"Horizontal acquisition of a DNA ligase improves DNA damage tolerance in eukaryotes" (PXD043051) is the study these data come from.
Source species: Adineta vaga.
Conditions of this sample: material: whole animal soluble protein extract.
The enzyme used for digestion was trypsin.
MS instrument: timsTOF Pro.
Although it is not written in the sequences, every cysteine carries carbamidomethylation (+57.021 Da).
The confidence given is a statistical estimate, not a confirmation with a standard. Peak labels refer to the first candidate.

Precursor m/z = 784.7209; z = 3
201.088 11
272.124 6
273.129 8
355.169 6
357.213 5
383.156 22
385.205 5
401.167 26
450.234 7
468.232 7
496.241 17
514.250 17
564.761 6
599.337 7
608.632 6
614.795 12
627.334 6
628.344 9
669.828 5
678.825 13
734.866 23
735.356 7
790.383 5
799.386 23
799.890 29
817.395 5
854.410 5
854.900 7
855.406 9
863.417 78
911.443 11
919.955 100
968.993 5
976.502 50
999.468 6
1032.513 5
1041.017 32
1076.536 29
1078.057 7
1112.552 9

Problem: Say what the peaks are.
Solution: 735.356 (y6) | 999.468 (y8 +TY) | 564.761 (y9²⁺ +E) | 734.866 (y12²⁺ +LQV) | 799.386 (y13²⁺ +E) | 863.417 (y14²⁺ +Q) | 919.955 (y15²⁺ +L) | 976.502 (y16²⁺ +I) | 1041.017 (y17²⁺ +E) | 1076.536 (y18²⁺ +A) | 201.088 (b2 +EA) | 272.124 (b3 +A) | 401.167 (b4 +E) | 514.250 (b5 +I) | 627.334 (b6 +L) | 790.383 (y13-H2O²⁺) | 854.410 (y14-H2O²⁺) | 854.900 (y14-NH3²⁺) | 911.443 (y15-NH3²⁺) | 1032.513 (y17-NH3²⁺) | 383.156 (b4-H2O) | 496.241 (b5-H2O) | 599.337 (a6) | 799.890 (y13²⁺+i) | 855.406 (y14-NH3²⁺+i)

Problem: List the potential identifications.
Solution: EAAEILQELQVETYGTMDRR - 99%